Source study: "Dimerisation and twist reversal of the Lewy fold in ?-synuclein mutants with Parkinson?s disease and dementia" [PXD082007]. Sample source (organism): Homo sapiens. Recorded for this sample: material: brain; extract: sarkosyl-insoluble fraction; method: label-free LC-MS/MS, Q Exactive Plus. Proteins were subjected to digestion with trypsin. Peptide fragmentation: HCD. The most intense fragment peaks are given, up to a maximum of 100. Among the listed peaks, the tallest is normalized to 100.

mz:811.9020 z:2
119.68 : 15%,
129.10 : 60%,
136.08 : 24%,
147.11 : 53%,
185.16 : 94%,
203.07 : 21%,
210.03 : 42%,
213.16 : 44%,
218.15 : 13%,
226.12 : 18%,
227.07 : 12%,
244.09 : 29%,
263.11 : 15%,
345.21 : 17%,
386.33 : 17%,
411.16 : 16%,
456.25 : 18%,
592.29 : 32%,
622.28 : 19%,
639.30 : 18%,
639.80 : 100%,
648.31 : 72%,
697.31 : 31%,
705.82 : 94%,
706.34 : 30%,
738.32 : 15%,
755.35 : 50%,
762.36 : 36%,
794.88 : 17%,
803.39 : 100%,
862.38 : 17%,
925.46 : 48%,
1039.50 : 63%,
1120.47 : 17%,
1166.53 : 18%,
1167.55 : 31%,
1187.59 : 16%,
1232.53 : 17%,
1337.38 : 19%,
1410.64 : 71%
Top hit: VIDQQNGLYRC[Carbamidomethyl]EK
Reliability: near certain
Competing matches: -
Formula: C68H111N21O23S
Precursor mass error: +0.7 ppm
Matched intensity: 75%
Observed mass: 1621.789 Da
Peak labels: y1-H2O (129.10), imm Y (136.08), y1 (147.11), a2 (185.16), b2 (213.16), int DQ (244.09), b4 (456.25), y4 (592.29), y10-H2O 2+ (639.30), y10-NH3 2+ (639.80), y10 2+ (648.31), y11-NH3 2+ (697.31), y11 2+ (705.82), y5-NH3 (738.32), y5 (755.35), y12 2+ (762.36), parent-NH3 2+ (803.39), y7 (925.46), y8 (1039.50), y9 (1167.55), y11 (1410.64)